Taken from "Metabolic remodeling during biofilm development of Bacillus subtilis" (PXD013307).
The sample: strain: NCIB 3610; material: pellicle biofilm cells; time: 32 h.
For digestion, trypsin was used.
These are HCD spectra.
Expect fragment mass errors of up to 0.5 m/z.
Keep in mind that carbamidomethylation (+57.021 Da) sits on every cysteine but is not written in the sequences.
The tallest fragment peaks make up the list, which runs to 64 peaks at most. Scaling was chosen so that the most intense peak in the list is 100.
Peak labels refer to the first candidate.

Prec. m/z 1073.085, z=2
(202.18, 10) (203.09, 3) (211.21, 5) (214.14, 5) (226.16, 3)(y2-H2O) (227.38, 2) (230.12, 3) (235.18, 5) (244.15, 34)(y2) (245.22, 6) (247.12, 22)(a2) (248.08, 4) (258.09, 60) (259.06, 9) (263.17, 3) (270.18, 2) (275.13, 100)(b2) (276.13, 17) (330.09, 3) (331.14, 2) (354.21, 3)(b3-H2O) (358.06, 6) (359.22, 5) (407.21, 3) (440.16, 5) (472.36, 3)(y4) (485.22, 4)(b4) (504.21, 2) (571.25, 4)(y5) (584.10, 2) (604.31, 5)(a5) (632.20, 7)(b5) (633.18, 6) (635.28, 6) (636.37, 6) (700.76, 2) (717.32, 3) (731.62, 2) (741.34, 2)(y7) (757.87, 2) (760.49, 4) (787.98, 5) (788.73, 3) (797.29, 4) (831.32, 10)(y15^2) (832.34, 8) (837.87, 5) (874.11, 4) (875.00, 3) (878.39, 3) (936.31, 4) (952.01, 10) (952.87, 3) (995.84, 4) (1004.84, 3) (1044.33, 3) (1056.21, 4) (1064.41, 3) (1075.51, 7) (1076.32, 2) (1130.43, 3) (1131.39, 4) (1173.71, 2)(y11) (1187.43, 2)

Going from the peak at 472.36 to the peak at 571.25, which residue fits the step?
The interval measures 98.89 and matches valine (V), residue mass 99.07.

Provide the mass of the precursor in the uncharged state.
2144.155 Da, the result of (m/z minus 1.00728) times 2.

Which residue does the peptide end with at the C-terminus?
Lysine (K)

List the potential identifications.
HHPLFPENVPVHGLVIDPK, confident